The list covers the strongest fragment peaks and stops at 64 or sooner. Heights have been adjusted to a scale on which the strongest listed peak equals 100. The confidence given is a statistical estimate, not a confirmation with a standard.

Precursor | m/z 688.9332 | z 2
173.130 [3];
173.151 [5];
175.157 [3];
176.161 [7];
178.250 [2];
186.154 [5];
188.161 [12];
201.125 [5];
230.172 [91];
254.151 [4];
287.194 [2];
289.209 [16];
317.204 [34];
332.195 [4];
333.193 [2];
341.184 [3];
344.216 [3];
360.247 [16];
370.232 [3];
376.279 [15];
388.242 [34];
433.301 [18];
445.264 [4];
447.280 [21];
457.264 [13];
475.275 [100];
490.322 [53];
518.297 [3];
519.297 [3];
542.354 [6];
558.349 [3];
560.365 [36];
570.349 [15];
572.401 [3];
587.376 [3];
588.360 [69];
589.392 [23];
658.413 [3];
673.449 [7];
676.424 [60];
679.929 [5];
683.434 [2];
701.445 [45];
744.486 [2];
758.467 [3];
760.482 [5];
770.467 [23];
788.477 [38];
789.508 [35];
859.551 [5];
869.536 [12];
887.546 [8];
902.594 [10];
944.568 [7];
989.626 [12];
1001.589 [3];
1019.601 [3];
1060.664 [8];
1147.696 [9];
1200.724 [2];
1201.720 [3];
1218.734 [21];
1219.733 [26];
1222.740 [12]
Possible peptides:
#1 [TMT6plex]-SASIISVGGK[TMT6plex] (confident)
Mods: a TMT 6/10/11-plex tag on the N-terminus and a TMT 6/10/11-plex tag on K10
Elemental formula: C55[13C]8H111N13[15N]2O18
Calculated monoisotopic mass: 1375.8441 Da
Precursor error: +5.7 ppm
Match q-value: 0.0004
Protein match: Ferrous iron transport protein B (Dhaf_0292, B8G0U1)
Position in protein: 11-20
Organism: Desulfitobacterium hafniense
Explained peaks: 376.279 y1, 433.301 y2, 490.322 y3, 589.392 y4, 676.424 y5, 789.508 y6, 902.594 y7, 989.626 y8, 1060.664 y9, 317.204 b1, 388.242 b2, 475.275 b3, 588.360 b4, 701.445 b5, 788.477 b6, 887.546 b7, 944.568 b8, 1001.589 b9, 658.413 y5-18, 370.232 b2-18, 457.264 b3-18, 570.349 b4-18, 683.434 b5-18, 770.467 b6-18, 869.536 b7-18, 289.209 a1, 360.247 a2, 447.280 a3, 560.365 a4, 673.449 a5, 760.482 a6, 859.551 a7, 679.929 prec-18^2, 173.130 SI-28 internal, 201.125 SI internal, 230.172 whole tag

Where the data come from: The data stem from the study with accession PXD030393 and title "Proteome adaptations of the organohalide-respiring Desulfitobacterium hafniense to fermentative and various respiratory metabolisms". Sample source (organism): Desulfitobacterium hafniense DCB-2. Proteins were proteolysed with trypsin. Measured on Orbitrap Fusion Lumos (HCD).